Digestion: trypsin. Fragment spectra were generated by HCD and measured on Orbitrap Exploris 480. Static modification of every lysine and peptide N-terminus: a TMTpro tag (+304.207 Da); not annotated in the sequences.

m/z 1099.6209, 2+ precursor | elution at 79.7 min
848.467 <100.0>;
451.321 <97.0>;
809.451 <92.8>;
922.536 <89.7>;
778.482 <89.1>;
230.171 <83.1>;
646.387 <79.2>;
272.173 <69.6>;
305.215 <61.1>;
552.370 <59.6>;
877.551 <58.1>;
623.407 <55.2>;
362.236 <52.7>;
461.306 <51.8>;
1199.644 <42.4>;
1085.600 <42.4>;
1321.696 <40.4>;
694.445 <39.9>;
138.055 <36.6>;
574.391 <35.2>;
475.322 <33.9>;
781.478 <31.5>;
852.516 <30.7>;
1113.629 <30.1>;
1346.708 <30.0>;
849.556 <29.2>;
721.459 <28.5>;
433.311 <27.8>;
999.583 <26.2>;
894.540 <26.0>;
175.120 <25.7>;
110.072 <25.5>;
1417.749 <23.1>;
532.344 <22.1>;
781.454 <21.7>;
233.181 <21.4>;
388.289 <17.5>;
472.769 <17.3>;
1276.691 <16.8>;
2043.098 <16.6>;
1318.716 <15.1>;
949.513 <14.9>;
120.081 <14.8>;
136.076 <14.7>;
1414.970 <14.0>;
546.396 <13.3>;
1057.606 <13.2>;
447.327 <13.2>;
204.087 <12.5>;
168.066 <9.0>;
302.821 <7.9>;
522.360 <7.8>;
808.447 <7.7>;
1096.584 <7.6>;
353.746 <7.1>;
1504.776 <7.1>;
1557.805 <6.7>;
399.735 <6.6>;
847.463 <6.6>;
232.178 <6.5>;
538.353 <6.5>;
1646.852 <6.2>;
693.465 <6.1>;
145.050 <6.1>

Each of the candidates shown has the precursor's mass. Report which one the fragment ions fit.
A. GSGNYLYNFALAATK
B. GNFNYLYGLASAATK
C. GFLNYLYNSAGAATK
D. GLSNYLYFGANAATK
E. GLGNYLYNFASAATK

E (GLGNYLYNFASAATK). Looking at matched b and y ions, we get 7 for A, 11 for B, 7 for C, 8 for D and 21 for E.

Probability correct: 90%
Peak annotations: immonium F at 120.081; immonium Y at 136.076; tag ion at 305.215; b1 at 362.236; y1-H2O at 433.311; a2 at 447.327; y1 at 451.321; b2 at 475.322; b3 at 532.344; y2 at 552.370; y3 at 623.407; b4 at 646.387; y4 at 694.445; a5 at 781.454; y5 at 781.478; b5 at 809.451; y6 at 852.516; a6 at 894.540; b6 at 922.536; y7 at 999.583; a7 at 1057.606; b7 at 1085.600; y8 at 1113.629; b8 at 1199.644; y9 at 1276.691; a9 at 1318.716; b9 at 1346.708; b10 at 1417.749; b11 at 1504.776; b12-H2O at 1557.805; b13 at 1646.852